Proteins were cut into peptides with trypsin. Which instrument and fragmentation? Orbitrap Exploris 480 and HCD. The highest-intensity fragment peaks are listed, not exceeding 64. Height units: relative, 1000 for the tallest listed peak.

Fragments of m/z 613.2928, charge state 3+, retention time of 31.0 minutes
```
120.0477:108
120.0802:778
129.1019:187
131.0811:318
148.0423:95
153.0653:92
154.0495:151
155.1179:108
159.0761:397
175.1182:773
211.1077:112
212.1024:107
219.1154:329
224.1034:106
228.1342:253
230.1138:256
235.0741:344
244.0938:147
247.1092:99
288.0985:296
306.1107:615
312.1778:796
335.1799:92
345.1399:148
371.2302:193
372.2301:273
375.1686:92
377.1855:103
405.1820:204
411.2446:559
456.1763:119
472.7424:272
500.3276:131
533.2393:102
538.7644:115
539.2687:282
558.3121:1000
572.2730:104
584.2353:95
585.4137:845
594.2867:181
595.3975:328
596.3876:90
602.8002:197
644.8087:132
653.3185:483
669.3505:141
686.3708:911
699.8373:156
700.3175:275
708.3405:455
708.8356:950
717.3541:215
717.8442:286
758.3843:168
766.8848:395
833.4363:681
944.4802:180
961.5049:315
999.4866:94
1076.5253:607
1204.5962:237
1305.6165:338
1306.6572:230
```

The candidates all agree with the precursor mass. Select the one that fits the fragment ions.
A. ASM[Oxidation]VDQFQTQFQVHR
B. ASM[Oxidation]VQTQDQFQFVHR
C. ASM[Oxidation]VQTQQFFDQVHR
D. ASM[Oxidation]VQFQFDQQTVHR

Answer: B (ASM[Oxidation]VQTQDQFQFVHR). b and y ions matched in the spectrum: 9 for A, 19 for B, 15 for C and 11 for D.

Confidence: secure, 99%
Peak identities: 120.08 F immonium, 131.08 a_2, 159.08 b_2, 175.12 y_1, 212.10 int(QT-H2O), 219.12 int(M[Oxidation]V-CO), 228.13 int(VQ), 230.11 int(QT), 235.07 int(SM[Oxidation]), 244.09 int(QD), 247.11 int(M[Oxidation]V), 288.10 b_3-H2O, 306.11 b_3, 312.18 y_2, 335.18 y_5-NH3^2+, 345.14 int(TQD), 375.17 int(M[Oxidation]VQ), 377.19 a_4, 405.18 b_4, 411.24 y_3, 472.74 y_7-NH3^2+, 533.24 b_5, 538.76 y_8^2+, 558.31 y_4, 594.29 y_9-NH3^2+, 602.80 y_9^2+, 644.81 y_10-NH3^2+, 653.32 y_10^2+, 669.35 y_5-NH3, 686.37 y_5, 708.34 y_11-H2O^2+, 708.84 y_11-NH3^2+, 717.35 y_11^2+, 766.88 y_12^2+, 833.44 y_6, 944.48 y_7-NH3, 961.50 y_7, 1076.53 y_8, 1204.60 y_9, 1305.62 y_10